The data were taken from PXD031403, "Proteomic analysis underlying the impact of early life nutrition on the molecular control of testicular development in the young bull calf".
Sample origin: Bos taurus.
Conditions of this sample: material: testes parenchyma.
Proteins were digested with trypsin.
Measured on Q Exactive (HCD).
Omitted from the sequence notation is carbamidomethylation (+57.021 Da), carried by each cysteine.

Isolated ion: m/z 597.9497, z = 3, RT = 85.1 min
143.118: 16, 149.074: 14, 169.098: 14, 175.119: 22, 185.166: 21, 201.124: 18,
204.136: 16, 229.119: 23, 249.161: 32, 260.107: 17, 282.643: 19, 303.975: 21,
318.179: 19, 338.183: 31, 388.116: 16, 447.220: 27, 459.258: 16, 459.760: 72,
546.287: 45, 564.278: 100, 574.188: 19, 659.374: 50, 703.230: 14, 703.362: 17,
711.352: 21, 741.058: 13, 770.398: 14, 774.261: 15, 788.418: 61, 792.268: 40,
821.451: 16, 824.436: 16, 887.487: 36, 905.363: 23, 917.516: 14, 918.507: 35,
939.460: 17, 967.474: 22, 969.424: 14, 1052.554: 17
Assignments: y_7 = 788.418 | y_6 = 659.374 | y_5 = 546.287 | b_7 = 792.268 | y_8 = 887.487 | y_4 = 447.220 | b_8 = 905.363 | y_3 = 318.179 | b_5-18 = 574.188 | b_3-18 = 388.116 | y_2 = 204.136 | b_7-18 = 774.261 | y_7-18 = 770.398 | b_6-18 = 703.230
Sequence: EEM[Oxidation]GEEAIVELVENGK (0.99)
PTMs: oxidation on M3; Error: +1.6 ppm; Share of listed intensity explained: 38%; Organism: Bos taurus; Order taken from the database: E1-A7, G15-K16
Probably mixed in: MQLTHQLDLFPEYR [z=3] - y_1 = 175.119 | b_2 = 260.107 | y_2 = 338.183 | y_4 = 564.278 | y_5 = 711.352 | y_6 = 824.436 | y_7 = 939.460 | b_8 = 967.474